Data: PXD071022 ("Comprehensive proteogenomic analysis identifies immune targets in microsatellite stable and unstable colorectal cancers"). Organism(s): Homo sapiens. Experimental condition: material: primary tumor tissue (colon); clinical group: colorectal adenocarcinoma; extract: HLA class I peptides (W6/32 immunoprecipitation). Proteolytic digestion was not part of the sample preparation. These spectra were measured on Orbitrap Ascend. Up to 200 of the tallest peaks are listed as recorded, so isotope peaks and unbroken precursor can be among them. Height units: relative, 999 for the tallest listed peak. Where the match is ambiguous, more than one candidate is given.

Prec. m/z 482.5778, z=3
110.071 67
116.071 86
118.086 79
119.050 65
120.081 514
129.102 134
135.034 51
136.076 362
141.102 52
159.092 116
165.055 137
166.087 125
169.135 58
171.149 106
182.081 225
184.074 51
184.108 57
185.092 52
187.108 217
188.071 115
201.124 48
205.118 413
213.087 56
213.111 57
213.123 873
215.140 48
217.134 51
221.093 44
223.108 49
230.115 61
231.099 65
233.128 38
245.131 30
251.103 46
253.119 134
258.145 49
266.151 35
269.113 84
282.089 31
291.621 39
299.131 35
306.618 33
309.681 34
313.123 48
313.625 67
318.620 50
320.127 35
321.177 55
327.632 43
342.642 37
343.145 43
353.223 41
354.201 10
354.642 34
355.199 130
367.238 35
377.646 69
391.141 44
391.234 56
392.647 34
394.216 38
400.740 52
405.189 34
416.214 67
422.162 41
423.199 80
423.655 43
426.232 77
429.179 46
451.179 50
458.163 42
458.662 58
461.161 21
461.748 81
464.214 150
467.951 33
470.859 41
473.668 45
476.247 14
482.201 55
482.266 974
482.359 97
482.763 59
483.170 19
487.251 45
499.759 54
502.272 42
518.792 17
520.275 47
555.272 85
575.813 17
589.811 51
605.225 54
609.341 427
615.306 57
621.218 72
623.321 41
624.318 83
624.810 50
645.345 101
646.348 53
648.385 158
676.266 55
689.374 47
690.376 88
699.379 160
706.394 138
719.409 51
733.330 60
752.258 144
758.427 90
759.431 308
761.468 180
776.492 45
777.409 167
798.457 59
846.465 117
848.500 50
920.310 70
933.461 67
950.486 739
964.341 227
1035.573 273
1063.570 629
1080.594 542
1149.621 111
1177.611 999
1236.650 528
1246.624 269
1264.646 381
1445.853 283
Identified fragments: 182.08: y(1) | 269.11: y(2) | 394.22: b(6)^2 | 950.49: b(7) | 1063.57: b(8) | 1177.61: b(9) | 1264.65: b(10) | 251.10: y(2)-H2O | 623.32: b(5)-NH3 | 933.46: b(7)-NH3 | 1246.62: b(10)-H2O | 624.32: b(10)-NH3^2 | 1035.57: a(8) | 1149.62: a(9) | 1236.65: a(10) | 120.08: F immonium | 136.08: Y immonium
Best hit: RTRPEFYLNSY, 0.90
Modifications: none
Error: +1.1 ppm
Matched intensity: 33%
Cleavages seen: 5 of 10
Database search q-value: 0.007
Organism: Homo sapiens